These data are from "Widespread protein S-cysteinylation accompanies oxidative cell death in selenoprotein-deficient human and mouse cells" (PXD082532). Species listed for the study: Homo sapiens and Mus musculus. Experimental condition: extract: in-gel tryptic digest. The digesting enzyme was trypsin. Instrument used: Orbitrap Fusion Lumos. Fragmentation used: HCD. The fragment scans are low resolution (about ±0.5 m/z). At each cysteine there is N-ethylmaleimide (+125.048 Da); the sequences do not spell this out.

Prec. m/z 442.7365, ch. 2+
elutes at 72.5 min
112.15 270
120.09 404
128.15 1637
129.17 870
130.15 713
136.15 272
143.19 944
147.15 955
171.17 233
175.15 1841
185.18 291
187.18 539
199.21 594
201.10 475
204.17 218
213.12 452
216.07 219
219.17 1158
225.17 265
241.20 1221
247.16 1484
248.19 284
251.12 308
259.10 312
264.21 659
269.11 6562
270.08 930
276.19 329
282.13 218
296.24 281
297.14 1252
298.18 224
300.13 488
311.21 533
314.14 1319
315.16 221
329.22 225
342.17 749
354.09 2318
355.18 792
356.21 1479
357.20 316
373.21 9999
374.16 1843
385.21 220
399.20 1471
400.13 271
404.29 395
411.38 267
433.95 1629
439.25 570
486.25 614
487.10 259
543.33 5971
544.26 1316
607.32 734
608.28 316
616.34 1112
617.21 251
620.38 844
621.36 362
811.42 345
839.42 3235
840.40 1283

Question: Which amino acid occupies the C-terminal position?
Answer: Residue: arginine (R).

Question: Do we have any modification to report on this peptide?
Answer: No.

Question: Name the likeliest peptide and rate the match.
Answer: CLGIPTR, 0.98

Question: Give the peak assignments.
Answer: 175.15 is y_1 +R; 276.19 is y_2 +T; 373.21 is y_3 +P; 486.25 is y_4 +I; 543.33 is y_5 +G; 342.17 is b_2 +CL; 399.20 is b_3 +G; 259.10 is y_2-NH3; 356.21 is y_3-NH3; 201.10 is a_1; 314.14 is a_2; 433.95 is precursor-H2O++; 357.20 is y_3-NH3 iso1; 374.16 is y_3 iso1; 400.13 is b_3 iso1; 487.10 is y_4 iso1; 544.26 is y_5 iso1

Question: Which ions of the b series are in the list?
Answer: b2 and b3.